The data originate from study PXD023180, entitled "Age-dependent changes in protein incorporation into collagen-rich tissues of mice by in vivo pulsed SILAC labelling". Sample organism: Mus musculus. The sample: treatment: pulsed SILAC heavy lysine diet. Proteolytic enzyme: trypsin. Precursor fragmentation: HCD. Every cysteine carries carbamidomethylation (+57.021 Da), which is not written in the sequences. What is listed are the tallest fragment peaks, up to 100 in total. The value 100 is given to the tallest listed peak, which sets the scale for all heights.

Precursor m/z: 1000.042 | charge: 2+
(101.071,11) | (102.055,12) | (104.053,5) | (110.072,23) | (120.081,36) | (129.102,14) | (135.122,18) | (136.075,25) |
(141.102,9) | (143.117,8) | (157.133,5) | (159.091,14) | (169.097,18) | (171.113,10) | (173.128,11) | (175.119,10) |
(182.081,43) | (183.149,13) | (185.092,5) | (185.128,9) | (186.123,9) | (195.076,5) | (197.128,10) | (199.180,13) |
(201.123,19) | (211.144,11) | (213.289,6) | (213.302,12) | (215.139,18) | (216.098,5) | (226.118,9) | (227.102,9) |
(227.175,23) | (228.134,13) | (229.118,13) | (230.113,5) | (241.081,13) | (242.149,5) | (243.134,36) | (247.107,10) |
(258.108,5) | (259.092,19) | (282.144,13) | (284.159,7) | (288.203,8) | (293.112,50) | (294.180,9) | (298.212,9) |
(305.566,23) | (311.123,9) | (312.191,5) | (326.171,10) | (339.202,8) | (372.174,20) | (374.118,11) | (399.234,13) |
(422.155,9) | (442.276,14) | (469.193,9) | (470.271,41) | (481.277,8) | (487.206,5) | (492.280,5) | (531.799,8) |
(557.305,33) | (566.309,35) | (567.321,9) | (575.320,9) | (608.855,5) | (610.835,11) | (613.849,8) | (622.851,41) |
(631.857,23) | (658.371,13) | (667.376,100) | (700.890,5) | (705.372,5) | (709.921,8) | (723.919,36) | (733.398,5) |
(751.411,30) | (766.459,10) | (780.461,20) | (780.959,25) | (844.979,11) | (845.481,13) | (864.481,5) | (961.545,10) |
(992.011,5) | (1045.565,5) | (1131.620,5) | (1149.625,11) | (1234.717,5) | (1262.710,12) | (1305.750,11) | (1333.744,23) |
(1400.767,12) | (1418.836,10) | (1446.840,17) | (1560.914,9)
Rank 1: LREAPPSPLTSLALLEEY
Reliability: 0.99
Lower-ranked matches: none in contention
PTMs: none
Cleavages seen: 13 of 17
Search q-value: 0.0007
Source protein: EMILIN-3 (Emilin3, P59900)
Residues: 279-296
Organism: Mus musculus
Observed mass: 1998.069 Da
Cleavage: one end was not made by the enzyme
Annotation: E immonium = 102.06 | Y immonium = 136.08 | AP-CO internal = 141.10 | LA-CO internal = 157.13 | AP internal = 169.10 | SL-CO internal = 173.13 | y1 = 182.08 | PL-CO internal = 183.15 | PS internal = 185.09 | LA internal = 185.13 | LT-H2O internal = 197.13 | LL-CO internal = 199.18 | SL internal = 201.12 | PL internal = 211.14 | LT internal = 215.14 | LL internal = 227.18 | EE-H2O internal = 241.08 | LE internal = 243.13 | EE internal = 259.09 | PPS internal = 282.14 | y2-H2O = 293.11 | PLT-H2O internal = 294.18 | LAL internal = 298.21 | y2 = 311.12 | PLT internal = 312.19 | LEE internal = 372.17 | b3 = 399.23 | y3-H2O = 422.16 | a4 = 442.28 | b4 = 470.27 | b9++ = 481.28 | PPSPL internal = 492.28 | b10++ = 531.80 | b11-H2O++ = 566.31 | b5 = 567.32 | b11++ = 575.32 | b12-H2O++ = 622.85 | b12++ = 631.86 | b13-H2O++ = 658.37 | b13++ = 667.38 | b14++ = 723.92 | b7-H2O = 733.40 | b7 = 751.41 | b15++ = 780.46 | b15++ M+1 = 780.96 | b16++ = 844.98 | b16++ M+1 = 845.48 | b9 = 961.55 | b10-NH3 = 1045.57 | b11-H2O = 1131.62 | b11 = 1149.63 | a12 = 1234.72 | b12 = 1262.71 | a13 = 1305.75 | b13 = 1333.74 | a14 = 1418.84 | b14 = 1446.84